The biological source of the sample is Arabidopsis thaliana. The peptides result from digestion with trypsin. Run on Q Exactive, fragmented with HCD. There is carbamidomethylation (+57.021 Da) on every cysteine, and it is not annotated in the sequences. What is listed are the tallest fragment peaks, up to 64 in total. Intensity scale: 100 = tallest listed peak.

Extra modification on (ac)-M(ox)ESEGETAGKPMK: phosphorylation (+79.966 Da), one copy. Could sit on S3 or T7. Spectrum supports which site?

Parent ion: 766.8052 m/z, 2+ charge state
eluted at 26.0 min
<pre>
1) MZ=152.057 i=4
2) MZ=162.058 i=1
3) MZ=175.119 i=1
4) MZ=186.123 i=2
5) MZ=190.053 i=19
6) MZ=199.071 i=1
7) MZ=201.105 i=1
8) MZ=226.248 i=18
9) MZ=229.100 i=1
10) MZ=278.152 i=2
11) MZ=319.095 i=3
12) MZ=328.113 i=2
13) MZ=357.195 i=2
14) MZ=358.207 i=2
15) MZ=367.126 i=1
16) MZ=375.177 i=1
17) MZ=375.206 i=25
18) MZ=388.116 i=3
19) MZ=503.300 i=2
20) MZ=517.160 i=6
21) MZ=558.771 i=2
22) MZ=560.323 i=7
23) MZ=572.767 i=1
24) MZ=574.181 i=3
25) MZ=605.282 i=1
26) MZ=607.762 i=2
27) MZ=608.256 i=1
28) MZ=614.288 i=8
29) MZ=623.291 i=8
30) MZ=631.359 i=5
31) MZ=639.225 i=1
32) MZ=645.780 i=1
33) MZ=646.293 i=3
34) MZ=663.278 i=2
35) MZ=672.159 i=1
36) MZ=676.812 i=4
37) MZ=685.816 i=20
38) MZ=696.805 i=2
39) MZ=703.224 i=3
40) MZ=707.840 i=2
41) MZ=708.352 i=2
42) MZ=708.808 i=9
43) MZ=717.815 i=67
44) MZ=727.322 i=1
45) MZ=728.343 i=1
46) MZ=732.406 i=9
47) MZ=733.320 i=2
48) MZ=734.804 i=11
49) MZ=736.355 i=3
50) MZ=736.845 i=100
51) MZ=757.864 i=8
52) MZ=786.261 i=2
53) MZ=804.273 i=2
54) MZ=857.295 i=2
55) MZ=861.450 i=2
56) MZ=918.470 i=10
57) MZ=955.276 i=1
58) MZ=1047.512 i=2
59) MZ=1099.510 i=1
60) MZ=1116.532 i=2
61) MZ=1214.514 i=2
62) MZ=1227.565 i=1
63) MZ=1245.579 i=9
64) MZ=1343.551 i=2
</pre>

y7 at 732.406, y8 at 861.450 and y9 at 918.470 can be explained by S3 but not by T7. Localized to S3: (ac)-M(ox)ES(ph)EGETAGKPMK.

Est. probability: 0.99
Fragment matches: 162.06 is a1 | 186.12 is internal-GK | 190.05 is b1 | 201.11 is internal-PM-CO | 229.10 is internal-PM | 278.15 is y2 | 319.10 is b2 | 357.20 is y3-H2O | 358.21 is internal-TAGK | 375.21 is y3 | 388.12 is b3-H3PO4 | 503.30 is y4 | 517.16 is b4-H3PO4 | 558.77 is y11-H3PO4^2 | 560.32 is y5 | 574.18 is b5-H3PO4 | 607.76 is y11^2 | 623.29 is y12-H3PO4^2 | 631.36 is y6 | 663.28 is y12-H2O^2 | 672.16 is b5 | 703.22 is b6-H3PO4 | 717.82 is parent-H3PO4^2 | 732.41 is y7 | 734.80 is parent-CH4SO^2 | 804.27 is b7-H3PO4 | 861.45 is y8 | 918.47 is y9 | 955.28 is b8-H2O | 1047.51 is y10 | 1116.53 is y11-H3PO4 | 1214.51 is y11 | 1245.58 is y12-H3PO4 | 1343.55 is y12